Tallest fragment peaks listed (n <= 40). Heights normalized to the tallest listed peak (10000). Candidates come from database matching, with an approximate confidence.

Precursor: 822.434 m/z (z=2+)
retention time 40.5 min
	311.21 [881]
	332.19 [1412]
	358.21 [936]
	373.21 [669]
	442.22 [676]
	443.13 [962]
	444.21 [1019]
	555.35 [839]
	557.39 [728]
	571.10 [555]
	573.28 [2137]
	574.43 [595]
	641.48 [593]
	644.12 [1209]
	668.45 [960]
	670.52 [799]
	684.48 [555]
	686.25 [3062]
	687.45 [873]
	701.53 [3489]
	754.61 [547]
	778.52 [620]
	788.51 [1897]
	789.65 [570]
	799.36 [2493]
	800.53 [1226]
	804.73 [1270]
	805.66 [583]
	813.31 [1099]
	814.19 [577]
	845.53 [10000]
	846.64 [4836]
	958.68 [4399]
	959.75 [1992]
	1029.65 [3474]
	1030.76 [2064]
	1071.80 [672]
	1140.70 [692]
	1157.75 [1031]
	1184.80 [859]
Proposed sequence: IEDEQALGSQLQK[Carbamidomethyl]K (70%); else IEDEQALGSQLQKK[Carbamidomethyl] (5%)
Fragment annotation (best match): {"845.53": "y7", "846.64": "y7 iso1", "958.68": "y8", "701.53": "y5", "1029.65": "y9", "686.25": "b6", "799.36": "b7", "573.28": "y4", "1030.76": "y9 iso1", "959.75": "y8 iso1", "788.51": "y6", "332.19": "y2", "800.53": "b7 iso1", "644.12": "y11 2+", "813.31": "prec-H2O 2+", "1157.75": "y10", "668.45": "b6-H2O", "358.21": "b3", "687.45": "b6 iso1", "1184.80": "b11", "555.35": "y4-H2O", "1140.70": "y10-NH3", "442.22": "y3-H2O", "574.43": "y4 iso1", "789.65": "y6 iso1", "684.48": "y5-NH3"}

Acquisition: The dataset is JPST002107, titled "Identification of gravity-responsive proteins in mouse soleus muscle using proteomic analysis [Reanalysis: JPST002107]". Derived from Mus musculus. Proteolytic enzyme: trypsin. Instrument: LTQ Orbitrap Elite; fragmentation: CID. The fragment scans are low resolution (about ±0.5 m/z).